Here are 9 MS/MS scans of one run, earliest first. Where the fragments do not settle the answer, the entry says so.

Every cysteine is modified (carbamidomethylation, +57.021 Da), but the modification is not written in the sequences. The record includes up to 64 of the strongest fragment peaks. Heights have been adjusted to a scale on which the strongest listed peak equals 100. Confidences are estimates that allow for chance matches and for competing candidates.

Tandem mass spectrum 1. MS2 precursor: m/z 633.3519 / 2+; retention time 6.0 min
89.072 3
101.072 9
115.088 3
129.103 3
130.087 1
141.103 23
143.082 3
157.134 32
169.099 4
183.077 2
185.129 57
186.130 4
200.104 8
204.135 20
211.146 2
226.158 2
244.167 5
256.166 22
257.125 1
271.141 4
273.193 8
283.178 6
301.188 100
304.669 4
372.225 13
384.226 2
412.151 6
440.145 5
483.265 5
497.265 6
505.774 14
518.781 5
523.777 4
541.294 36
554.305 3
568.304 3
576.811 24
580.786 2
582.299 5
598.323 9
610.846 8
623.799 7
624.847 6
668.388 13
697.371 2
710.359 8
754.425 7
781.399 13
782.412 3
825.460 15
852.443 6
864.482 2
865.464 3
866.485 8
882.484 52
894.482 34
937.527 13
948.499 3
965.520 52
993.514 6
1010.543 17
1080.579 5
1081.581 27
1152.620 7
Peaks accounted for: none
Plausible peptides: unassigned

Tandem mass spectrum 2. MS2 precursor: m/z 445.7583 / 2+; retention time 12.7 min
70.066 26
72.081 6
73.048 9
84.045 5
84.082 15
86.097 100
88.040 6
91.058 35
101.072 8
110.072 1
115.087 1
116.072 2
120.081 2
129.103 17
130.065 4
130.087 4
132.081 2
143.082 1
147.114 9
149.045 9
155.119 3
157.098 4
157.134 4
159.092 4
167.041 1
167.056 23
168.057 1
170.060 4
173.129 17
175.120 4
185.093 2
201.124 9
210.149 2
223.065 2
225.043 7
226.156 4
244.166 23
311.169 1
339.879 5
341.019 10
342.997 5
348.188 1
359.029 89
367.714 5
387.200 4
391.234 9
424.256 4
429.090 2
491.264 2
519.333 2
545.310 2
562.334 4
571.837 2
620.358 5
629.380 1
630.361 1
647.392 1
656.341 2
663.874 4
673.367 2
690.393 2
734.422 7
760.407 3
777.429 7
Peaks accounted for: 70.066 -> imm. P; 84.045 -> imm. Q-17; 84.082 -> imm. K-17; 86.097 -> imm. L/I; 101.072 -> imm. Q; 120.081 -> imm. F; 129.103 -> y(1)-18; 130.087 -> y(1)-17; 147.114 -> y(1); 173.129 -> a(2); 201.124 -> b(2); 226.156 -> y(2)-18; 244.166 -> y(2); 311.169 -> b(3)-18; 387.200 -> int SQK(+43.01); 391.234 -> y(3); 545.310 -> y(4)-17; 562.334 -> y(4); 673.367 -> y(5)-17; 690.393 -> y(5); 760.407 -> y(6)-17; 777.429 -> y(6)
Plausible peptides: {"LSQK(+43.01)FPK": 0.65, "(+43.01)-LSQKFPK": 0.20}
Too few site-determining ions to place the modification firmly.

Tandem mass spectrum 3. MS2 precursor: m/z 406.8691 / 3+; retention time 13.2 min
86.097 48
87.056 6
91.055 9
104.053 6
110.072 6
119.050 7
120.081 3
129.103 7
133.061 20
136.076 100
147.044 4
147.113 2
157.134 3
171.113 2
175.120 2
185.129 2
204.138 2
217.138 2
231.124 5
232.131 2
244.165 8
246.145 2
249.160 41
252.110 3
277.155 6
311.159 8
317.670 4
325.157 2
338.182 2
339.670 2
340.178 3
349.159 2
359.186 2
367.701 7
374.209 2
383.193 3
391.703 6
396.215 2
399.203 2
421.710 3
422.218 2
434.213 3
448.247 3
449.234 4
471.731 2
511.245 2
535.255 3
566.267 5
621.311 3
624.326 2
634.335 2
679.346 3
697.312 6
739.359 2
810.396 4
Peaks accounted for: 86.097 -> imm. L/I; 87.056 -> imm. N; 104.053 -> imm. M; 110.072 -> imm. H; 133.061 -> y(2); 136.076 -> imm. Y; 157.134 -> int IA-28; 171.113 -> int LG; 185.129 -> int IA; 246.145 -> y(3); 249.160 -> a(2); 252.110 -> int HN; 277.155 -> b(2); 421.710 -> b(7)^2; 471.731 -> y(9)^2; 511.245 -> int KHNM; 535.255 -> b(9)-17^2; 739.359 -> y(7)-17
Plausible peptides: {"YIADKHNMLGG": 0.30, "other": 0.70}

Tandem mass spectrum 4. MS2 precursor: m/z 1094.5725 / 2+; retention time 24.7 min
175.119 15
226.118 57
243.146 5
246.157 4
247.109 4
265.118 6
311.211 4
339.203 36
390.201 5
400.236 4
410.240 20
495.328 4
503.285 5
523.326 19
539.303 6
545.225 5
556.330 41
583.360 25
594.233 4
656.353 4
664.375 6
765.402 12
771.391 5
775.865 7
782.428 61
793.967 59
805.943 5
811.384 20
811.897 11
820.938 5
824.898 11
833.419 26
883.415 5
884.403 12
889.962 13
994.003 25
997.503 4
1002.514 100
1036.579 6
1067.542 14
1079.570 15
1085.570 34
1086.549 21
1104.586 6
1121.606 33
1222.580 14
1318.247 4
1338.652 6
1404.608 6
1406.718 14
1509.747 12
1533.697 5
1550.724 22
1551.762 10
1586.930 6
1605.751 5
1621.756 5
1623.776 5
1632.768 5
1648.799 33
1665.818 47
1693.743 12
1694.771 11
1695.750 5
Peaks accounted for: 175.119 -> y(1); 226.118 -> int PQ; 246.157 -> y(2); 339.203 -> int LPQ; 410.240 -> b(4); 495.328 -> a(5); 523.326 -> b(5); 539.303 -> y(5)-17; 545.225 -> int PGSSSE; 556.330 -> y(5); 765.402 -> y(7)-17; 782.428 -> y(7); 824.898 -> y(16)-17^2; 833.419 -> y(16)^2; 889.962 -> y(17)^2; 994.003 -> y(19)-17^2; 1002.514 -> y(19)^2; 1067.542 -> b(11); 1085.570 -> precursor-18^2; 1104.586 -> y(10)-17; 1121.606 -> y(10); 1406.718 -> b(14); 1551.762 -> y(15)-17; 1648.799 -> y(16)-17; 1665.818 -> y(16)
Plausible peptides: {"ALPQLPGSSSEPLEPEPGRAR": 0.90}

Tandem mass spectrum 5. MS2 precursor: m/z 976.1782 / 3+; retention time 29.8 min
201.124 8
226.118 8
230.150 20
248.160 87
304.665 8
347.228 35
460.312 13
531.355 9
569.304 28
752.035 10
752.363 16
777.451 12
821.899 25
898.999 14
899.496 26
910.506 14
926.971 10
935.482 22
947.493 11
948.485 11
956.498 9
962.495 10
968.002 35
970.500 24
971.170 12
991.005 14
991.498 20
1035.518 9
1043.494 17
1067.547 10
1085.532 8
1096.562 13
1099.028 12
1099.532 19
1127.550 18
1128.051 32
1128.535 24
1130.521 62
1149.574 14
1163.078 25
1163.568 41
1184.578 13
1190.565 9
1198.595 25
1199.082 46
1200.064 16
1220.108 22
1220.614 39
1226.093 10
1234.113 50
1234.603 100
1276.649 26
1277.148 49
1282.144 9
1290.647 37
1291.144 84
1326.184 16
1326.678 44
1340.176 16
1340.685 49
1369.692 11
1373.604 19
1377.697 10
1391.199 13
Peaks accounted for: 230.150 -> y(2)-18; 248.160 -> y(2); 304.665 -> b(6)-18^2; 347.228 -> y(3); 460.312 -> y(4); 531.355 -> y(5); 569.304 -> b(5); 777.451 -> y(15)^2; 821.899 -> b(16)^2; 898.999 -> y(18)^2; 899.496 -> y(18)^2 M+1; 926.971 -> b(18)^2; 947.493 -> y(19)-18^2; 956.498 -> y(19)^2; 970.500 -> precursor-17^3; 991.005 -> b(19)^2; 991.498 -> b(19)^2 M+1; 1099.028 -> b(21)^2; 1099.532 -> b(21)^2 M+1; 1127.550 -> b(22)^2; 1128.051 -> b(22)^2 M+1; 1130.521 -> b(11); 1163.078 -> b(23)^2; 1198.595 -> b(24)^2; 1234.113 -> b(25)^2; 1282.144 -> b(26)-17^2; 1290.647 -> b(26)^2; 1291.144 -> b(26)^2 M+1; 1340.176 -> b(27)^2; 1340.685 -> b(27)^2 M+1; 1373.604 -> b(14)
Plausible peptides: {"SPLRDGFGGQDGGELRPLQSEGAAALVTK": 0.90}

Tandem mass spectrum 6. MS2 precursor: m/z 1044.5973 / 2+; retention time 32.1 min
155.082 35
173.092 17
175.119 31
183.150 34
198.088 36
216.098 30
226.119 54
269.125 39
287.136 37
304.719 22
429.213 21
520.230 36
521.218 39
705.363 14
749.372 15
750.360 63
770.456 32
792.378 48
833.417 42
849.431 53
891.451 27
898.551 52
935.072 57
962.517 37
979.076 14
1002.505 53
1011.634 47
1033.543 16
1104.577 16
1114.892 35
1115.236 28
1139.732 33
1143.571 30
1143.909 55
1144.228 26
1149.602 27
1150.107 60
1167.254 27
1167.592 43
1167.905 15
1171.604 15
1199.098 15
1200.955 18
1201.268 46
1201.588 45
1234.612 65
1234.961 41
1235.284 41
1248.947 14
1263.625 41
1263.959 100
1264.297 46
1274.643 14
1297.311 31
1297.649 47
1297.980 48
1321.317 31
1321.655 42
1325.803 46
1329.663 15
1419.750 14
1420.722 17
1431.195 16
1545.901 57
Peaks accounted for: 175.119 -> y(1); 429.213 -> b(4); 770.456 -> y(7); 898.551 -> y(8); 935.072 -> y(16)^2; 1011.634 -> y(9); 1139.732 -> y(10); 1325.803 -> y(11); 1545.901 -> y(13)
Plausible peptides: {"MSPILGYWKIKGLVQPTR at M+1": 0.99}

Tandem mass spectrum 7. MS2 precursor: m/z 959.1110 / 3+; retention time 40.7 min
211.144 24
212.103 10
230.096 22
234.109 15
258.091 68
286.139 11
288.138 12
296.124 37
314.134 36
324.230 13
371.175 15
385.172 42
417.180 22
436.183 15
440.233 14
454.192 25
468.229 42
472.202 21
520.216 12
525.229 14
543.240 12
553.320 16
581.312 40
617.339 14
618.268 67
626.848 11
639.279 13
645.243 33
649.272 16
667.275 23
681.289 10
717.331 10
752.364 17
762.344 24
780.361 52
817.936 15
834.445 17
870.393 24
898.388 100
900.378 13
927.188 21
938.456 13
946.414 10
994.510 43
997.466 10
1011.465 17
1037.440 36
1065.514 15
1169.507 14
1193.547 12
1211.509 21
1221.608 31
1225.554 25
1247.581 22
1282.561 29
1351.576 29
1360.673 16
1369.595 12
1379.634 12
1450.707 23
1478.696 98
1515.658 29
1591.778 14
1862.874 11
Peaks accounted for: 234.109 -> y(3); 286.139 -> int GVE; 288.138 -> b(3); 296.124 -> int PSE-18; 314.134 -> int PSE; 324.230 -> int PLL; 371.175 -> int LPC; 385.172 -> int PSEA; 417.180 -> b(4); 468.229 -> int LPCP; 472.202 -> int PSEAS; 543.240 -> int PSEASA; 581.312 -> int PCPLL; 618.268 -> y(7); 639.279 -> a(6); 645.243 -> int PSYHC; 649.272 -> b(6)-18; 667.275 -> b(6); 752.364 -> a(7); 762.344 -> b(7)-18; 780.361 -> b(7); 1037.440 -> b(9); 1247.581 -> b(11); 1360.673 -> b(12); 1515.658 -> y(15)
Plausible peptides: {"MGVESYLPCPLLPSYHCPGVPSEASAG": 0.90}

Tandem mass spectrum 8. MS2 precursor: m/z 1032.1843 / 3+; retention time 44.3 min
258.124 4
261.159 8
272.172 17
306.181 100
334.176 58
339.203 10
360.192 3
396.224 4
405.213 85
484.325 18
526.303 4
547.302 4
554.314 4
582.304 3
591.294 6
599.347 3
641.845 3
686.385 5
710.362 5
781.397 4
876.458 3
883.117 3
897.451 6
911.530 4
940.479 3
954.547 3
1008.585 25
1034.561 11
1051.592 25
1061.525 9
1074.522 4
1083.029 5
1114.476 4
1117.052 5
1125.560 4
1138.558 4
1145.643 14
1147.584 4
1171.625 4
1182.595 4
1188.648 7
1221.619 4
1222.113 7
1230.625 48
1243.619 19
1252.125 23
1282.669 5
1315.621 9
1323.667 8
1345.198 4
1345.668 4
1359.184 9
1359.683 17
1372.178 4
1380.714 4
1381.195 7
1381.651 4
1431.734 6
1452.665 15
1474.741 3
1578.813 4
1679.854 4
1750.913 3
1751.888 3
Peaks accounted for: none
Plausible peptides: none found

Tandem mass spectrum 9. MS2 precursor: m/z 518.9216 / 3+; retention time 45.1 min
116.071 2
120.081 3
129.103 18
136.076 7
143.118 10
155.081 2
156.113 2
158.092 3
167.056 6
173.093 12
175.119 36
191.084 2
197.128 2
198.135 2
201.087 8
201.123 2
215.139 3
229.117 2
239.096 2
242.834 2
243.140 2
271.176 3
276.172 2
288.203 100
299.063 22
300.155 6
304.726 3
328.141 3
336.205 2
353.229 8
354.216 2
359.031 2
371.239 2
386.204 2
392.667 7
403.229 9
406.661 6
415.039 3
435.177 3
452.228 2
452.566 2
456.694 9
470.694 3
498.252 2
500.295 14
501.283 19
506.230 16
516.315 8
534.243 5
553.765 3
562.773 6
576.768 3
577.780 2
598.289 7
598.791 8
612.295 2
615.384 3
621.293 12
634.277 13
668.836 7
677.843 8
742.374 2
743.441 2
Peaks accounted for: 158.092 -> y(1)-17; 173.093 -> a(2); 175.119 -> y(1); 201.087 -> b(2); 201.123 -> int IS; 229.117 -> int LD; 271.176 -> y(2)-17; 288.203 -> y(2); 386.204 -> y(3)-17; 403.229 -> y(3); 452.228 -> y(12)^3; 452.566 -> y(12)^3 M+1; 516.315 -> y(4); 577.780 -> y(10)^2; 612.295 -> y(11)-18^2; 615.384 -> y(5); 621.293 -> y(11)^2; 668.836 -> y(12)-18^2; 677.843 -> y(12)^2; 743.441 -> y(7)
Plausible peptides: {"AEISMLEGAVLDIR plus a calcium ion in place of two protons (+37.947 Da), site not determined": 0.90}

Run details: Species: Homo sapiens. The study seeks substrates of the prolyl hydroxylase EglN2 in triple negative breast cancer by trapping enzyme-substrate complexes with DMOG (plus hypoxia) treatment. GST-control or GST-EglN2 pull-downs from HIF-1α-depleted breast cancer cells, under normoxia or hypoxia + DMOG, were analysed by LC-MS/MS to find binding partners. Conditions of this sample: material: cell lysate GST pull-down; extract: GST affinity purification, tryptic peptides. Digest: trypsin. Measured on Q Exactive (HCD).